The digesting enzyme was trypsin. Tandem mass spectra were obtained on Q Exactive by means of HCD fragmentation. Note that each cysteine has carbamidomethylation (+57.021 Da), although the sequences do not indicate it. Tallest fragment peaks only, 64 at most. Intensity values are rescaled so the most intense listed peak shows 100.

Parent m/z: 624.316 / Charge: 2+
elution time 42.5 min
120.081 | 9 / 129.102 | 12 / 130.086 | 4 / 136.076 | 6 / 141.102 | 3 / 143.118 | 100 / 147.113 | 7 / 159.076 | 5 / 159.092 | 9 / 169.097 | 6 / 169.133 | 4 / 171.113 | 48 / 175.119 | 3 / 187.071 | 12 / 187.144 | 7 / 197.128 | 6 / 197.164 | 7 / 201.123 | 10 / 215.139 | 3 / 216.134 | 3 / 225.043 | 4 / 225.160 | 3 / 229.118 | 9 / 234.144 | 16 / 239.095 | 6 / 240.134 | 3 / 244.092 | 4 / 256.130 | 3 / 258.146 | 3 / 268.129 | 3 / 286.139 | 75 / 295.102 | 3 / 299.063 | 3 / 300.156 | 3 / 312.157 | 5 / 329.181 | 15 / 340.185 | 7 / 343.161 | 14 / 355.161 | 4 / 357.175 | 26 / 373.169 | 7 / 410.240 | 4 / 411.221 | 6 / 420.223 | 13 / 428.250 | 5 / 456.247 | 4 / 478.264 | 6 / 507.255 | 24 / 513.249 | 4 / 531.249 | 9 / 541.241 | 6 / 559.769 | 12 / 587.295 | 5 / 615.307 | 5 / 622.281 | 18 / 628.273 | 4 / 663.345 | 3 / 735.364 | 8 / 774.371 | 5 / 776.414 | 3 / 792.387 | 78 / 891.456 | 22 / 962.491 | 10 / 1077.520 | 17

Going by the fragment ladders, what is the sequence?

The precursor ion (m/z 624.316, charge 2+) has a neutral mass of 1246.617 Da.

y fragments, read from the C-terminus, starting with one water and one proton (19.018):
y1 147.113: +128.095 = K
y2 234.144: +87.031 = S
y3 420.223: +186.079 = W
y4 507.255: +87.032 = S
y5 622.281: +115.026 = D
y6 735.364: +113.083 = L/I
y7 792.387: +57.023 = G
y8 891.456: +99.069 = V
y9 962.491: +71.035 = A
y10 1077.520: +115.029 = D
Interval from the last y ion to the full peptide (MH+): 170.10 = maybe A + V, or G + L/I; order not shown

The b series is read from the N-terminus and starts from a proton (1.007):
b2 171.113: +170.106 = maybe A + V, or G + L/I; order not shown
b3 286.139: +115.026 = D
b4 357.175: +71.036 = A
b5 456.247: +99.072 = V

Combined: <170.106>DAVGLDSWSK. These steps give only the mass of each gap. Read L as L or I.

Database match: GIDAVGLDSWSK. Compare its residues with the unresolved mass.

170.106: GI, 170.106 by calculation
Calculated mass 1246.619 Da; observed 1246.617 Da.

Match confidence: secure, 99%
Interpreted peaks:
y1-H2O	129.10
y1-NH3	130.09
a2	143.12
y1	147.11
int DA-CO	159.08
W immonium	159.09
b2	171.11
int DA	187.07
int ID-CO	201.12
y2-H2O	216.13
int ID	229.12
y2	234.14
a3	258.15
b3-H2O	268.13
b3	286.14
int IDA	300.16
a4	329.18
int DAVG	343.16
b4	357.18
int GLDS	373.17
y3	420.22
a5	428.25
b5	456.25
y4	507.26
y11-NH3²⁺	587.30
precursor-H2O²⁺	615.31
y5	622.28
y6	735.36
y7-H2O	774.37
y7	792.39
y8	891.46
y9	962.49
y10	1077.52